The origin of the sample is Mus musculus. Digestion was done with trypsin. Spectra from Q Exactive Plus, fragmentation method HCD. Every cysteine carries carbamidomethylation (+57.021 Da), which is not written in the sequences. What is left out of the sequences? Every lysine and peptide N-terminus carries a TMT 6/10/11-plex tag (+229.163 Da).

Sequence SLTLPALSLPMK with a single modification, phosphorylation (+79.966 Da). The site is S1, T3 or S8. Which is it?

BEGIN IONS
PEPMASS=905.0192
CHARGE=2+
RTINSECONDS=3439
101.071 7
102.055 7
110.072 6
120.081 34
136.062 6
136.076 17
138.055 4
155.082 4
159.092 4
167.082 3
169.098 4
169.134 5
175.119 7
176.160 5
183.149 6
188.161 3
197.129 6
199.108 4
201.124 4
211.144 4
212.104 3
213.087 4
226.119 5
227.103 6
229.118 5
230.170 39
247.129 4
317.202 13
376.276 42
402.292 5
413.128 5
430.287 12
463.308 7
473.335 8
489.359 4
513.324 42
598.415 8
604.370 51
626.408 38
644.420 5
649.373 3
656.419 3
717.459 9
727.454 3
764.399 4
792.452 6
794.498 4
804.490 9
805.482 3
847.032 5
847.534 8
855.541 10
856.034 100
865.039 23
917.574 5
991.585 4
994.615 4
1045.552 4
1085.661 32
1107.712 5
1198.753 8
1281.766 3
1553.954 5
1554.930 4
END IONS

The peptide is SLT(ph)LPALSLPMK, with the modification on T3. Supporting ion data: b1 at 317.202 and b2 at 430.287. Fit: T3, not S1. With the modification on T3 there is a fit to y5 at 804.490, y8 at 1085.661 and y9 at 1198.753; with it on S8 there is not.

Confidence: 0.99
Peaks accounted for:
y1	376.276
y3	604.370
y4	717.459
y5	804.490
y6	917.574
y8	1085.661
y9	1198.753
b1	317.202
b2	430.287
b3-H3PO4	513.324
b4-H3PO4	626.408
b6-H3PO4	794.498
b8-H3PO4	994.615
a2	402.292
prec-H3PO4²⁺	856.034
internal PA	169.098
internal LP-CO	183.149
internal LS	201.124
internal LP	211.144
intact tag	230.170